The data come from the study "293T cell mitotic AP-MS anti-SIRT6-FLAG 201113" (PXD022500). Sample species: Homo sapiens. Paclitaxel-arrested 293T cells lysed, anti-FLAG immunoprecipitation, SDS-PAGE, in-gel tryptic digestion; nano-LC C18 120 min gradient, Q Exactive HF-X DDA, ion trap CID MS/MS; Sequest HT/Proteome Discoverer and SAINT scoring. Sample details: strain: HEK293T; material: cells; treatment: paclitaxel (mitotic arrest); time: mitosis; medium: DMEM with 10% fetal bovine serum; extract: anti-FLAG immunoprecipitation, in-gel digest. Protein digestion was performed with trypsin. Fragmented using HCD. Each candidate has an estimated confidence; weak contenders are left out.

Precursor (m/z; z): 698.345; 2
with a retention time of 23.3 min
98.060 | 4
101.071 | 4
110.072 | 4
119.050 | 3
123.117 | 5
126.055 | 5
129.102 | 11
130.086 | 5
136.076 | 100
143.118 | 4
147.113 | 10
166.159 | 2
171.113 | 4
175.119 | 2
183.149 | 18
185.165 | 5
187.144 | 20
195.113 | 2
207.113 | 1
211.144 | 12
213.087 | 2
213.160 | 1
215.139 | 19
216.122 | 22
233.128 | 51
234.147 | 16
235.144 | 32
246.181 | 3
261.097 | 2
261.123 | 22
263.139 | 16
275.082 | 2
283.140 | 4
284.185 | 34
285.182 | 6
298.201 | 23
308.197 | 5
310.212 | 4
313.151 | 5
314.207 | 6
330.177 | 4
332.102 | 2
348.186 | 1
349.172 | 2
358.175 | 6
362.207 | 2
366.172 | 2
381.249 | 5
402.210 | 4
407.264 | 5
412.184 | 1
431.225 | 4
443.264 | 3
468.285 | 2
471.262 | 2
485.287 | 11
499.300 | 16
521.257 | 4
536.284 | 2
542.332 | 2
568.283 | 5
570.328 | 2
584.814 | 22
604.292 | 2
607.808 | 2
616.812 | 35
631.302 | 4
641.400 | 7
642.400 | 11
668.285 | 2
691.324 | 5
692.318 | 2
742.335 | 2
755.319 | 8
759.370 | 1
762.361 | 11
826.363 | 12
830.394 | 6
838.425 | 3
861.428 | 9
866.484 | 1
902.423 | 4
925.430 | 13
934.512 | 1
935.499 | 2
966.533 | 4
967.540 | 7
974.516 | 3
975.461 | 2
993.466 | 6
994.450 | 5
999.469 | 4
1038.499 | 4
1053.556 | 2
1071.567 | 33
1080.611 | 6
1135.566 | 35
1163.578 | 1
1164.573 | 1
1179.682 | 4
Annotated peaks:
147.113	y1 +K
234.147	y2 +S
349.172	y3 +D
521.257	y5 +TA
668.285	y6 +M[+15.9949]
755.319	y7 +S
826.363	y8 +A
925.430	y9 +V
1038.499	y10 +I
1135.566	y11 +P
568.283	y11++
616.812	y12++ +P
261.123	b2 +YP
358.175	b3 +P
471.262	b4 +I
570.328	b5 +V
129.102	y1-H2O
130.086	y1-NH3
604.292	y6-CH4SO
691.324	y7-CH4SO
762.361	y8-CH4SO
861.428	y9-CH4SO
974.516	y10-CH4SO
1071.567	y11-CH4SO
536.284	y11-CH4SO++
584.814	y12-CH4SO++
607.808	y12-H2O++
233.128	a2
330.177	a3
443.264	a4
542.332	a5
308.197	internal PPI
310.212	internal PIV
381.249	internal PIVA
407.264	internal PPIV
468.285	internal PIVAS
136.076	immonium Y
Peptide: YPPIVASM[+15.9949]TADSK
Assignment confidence: secure, 99%
Other possibilities: none close
PTMs: oxidation on M8
Chemical formula: C61H98N14O21S
Theoretical neutral mass: 1394.6752 Da
Matched intensity: 54%
Backbone bonds with an ion: 11 of 12
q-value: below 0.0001
Species: Homo sapiens
Stretches of unproven order: T9-A10